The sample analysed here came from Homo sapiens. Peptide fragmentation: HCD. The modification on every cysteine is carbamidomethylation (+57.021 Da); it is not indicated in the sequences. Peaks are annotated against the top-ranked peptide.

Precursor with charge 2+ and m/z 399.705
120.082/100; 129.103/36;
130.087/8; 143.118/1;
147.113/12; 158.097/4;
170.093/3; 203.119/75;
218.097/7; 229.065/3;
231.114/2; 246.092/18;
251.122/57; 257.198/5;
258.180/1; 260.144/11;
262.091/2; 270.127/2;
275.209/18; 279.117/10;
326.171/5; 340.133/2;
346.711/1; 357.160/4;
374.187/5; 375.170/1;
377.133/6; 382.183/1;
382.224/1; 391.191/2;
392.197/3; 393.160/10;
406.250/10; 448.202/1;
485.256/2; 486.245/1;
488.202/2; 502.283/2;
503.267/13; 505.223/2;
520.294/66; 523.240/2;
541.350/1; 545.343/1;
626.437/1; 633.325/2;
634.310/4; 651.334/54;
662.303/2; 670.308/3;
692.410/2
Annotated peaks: imm(F) = 120.08, y1-H2O = 129.10, y1-NH3 = 130.09, y1 = 147.11, int MN-CO = 218.10, int MN = 246.09, a2 = 251.12, y2-H2O = 257.20, y2-NH3 = 258.18, int MK = 260.14, y2 = 275.21, b2 = 279.12, y5++ = 326.17, int NMK = 374.19, int MNM = 377.13, precursor-NH3++ = 391.19, b3 = 393.16, y3 = 406.25, y4-H2O = 502.28, y4-NH3 = 503.27, y4 = 520.29, y5-NH3 = 634.31, y5 = 651.33
Shortlist:
#1 FMNMKK [99%]
Calculated monoisotopic mass: 797.3928 Da; Share of listed intensity explained: 78%; Backbone bonds with an ion: 5 of 5; Taxon: Homo sapiens; Precursor neutral mass: 797.395 Da